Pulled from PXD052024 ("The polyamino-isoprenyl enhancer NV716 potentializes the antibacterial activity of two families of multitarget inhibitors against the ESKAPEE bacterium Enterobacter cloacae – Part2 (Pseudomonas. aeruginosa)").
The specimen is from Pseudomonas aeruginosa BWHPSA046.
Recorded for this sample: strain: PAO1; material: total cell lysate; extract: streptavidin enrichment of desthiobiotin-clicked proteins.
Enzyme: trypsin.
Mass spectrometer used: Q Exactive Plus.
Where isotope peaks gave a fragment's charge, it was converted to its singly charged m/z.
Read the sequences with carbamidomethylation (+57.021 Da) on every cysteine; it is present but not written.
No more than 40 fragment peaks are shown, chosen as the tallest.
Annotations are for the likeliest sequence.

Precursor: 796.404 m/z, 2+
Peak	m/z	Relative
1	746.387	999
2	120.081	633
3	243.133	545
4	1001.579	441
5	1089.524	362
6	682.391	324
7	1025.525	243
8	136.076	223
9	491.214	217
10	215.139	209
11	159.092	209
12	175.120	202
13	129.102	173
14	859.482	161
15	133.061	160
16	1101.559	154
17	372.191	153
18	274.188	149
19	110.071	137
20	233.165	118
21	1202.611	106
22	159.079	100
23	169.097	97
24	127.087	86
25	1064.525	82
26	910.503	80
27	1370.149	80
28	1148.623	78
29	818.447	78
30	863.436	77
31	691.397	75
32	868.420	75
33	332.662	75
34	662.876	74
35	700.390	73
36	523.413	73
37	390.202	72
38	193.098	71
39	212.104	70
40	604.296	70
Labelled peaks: Imm-F 120.081; y1 175.120; a2 215.139; b2 243.133; y2 274.188; b3-18 372.191; b3 390.202; int. FLDD 491.214; y6-64 682.391; y6 746.387; y7 859.482; y8-64 910.503; y9-64 1025.525; y9 1089.524; y10 1202.611
Leading candidate: ELFLDDIPLM(ox)DVR
Certainty: 0.99
Could also be: none
PTMs: oxidation on M10
Formula: C71H114N16O23S
Theoretical neutral mass: 1590.7963 Da
Cleavages seen: 7 of 12
Source protein: tRNA 2-selenouridine synthase (selU, Q9I382)
Measured neutral mass: 1590.793 Da